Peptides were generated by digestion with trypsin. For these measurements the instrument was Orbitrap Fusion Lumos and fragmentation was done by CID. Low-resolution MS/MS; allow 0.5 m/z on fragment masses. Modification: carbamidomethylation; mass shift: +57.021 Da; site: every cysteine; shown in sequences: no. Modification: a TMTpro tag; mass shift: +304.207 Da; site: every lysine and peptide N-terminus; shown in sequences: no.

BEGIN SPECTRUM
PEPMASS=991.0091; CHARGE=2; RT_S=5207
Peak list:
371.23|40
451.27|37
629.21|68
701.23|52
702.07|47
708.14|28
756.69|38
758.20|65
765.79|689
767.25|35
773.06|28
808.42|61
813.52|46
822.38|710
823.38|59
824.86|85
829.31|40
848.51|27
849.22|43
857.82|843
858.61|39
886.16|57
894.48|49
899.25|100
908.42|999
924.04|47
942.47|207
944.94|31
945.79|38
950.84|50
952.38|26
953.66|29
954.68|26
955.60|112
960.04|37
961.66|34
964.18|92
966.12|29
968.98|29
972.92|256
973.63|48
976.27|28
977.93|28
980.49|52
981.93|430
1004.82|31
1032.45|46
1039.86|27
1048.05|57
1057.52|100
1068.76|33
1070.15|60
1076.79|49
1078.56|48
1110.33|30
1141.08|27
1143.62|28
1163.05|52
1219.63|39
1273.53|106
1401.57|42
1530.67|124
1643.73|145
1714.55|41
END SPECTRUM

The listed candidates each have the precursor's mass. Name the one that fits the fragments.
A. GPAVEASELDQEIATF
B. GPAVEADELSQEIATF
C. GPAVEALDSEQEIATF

C, which is GPAVEALDSEQEIATF. Matched b and y ions per candidate: 11 for A, 12 for B and 14 for C.

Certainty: high
Peak labels: 981.93 -> precursor-H2O 2+, 942.47 -> b7, 1643.73 -> b13, 1530.67 -> b12, 1273.53 -> b10, 1057.52 -> b8, 629.21 -> b4, 758.20 -> b5, 1401.57 -> b11, 829.31 -> b6, 451.27 -> y4, 708.14 -> y6